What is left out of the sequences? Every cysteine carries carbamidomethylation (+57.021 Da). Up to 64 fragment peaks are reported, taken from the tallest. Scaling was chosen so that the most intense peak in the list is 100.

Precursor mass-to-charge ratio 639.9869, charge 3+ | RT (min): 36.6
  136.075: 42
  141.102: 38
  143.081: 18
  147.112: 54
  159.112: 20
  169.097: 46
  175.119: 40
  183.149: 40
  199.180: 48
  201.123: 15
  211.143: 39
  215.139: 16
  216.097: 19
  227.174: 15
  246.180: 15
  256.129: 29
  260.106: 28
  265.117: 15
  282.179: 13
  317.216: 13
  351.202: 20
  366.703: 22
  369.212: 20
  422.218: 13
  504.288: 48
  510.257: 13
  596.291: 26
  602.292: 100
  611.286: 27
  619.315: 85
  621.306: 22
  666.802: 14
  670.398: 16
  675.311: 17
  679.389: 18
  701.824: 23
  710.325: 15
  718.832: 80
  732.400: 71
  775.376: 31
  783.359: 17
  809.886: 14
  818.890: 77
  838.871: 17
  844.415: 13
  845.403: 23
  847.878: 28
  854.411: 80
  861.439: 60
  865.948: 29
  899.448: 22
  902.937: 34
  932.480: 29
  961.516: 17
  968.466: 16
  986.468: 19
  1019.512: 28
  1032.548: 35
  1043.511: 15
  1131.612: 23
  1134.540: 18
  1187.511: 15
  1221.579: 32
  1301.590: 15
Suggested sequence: LPASLSQSDSAELDSNKR (99%)
Elemental formula: C78H132N24O32
Precursor mass error: -2.6 ppm
Explained intensity: 69%
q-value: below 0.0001
Matched peaks: 141.102 internal-PA-CO, 169.097 internal-PA, 175.119 y1, 183.149 a2, 201.123 internal-SL, 211.143 b2, 216.097 internal-SQ, 256.129 internal-PAS, 282.179 b3, 351.202 b4-H2O, 366.703 y6++, 369.212 b4, 422.218 y7-H2O++, 504.288 y4, 510.257 y9++, 602.292 y5-NH3, 611.286 y11++, 619.315 y5, 666.802 y12-NH3++, 675.311 y12++, 710.325 y13-NH3++, 718.832 y13++, 732.400 y6, 775.376 y14++, 809.886 y15-H2O++, 818.890 y15++, 844.415 y7-NH3, 845.403 y16-H2O++, 854.411 y16++, 861.439 y7, 899.448 b9, 902.937 y17++, 932.480 y8, 968.466 b10-H2O, 986.468 b10, 1019.512 y9, 1134.540 y10, 1221.579 y11

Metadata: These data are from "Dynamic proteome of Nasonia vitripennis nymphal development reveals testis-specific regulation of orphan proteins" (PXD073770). Organism(s): Nasonia vitripennis. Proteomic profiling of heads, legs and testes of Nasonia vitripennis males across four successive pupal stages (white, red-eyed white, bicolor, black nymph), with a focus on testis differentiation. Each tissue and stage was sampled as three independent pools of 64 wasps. Peptides were produced with trypsin as the protease. Instrument used: Q Exactive HF.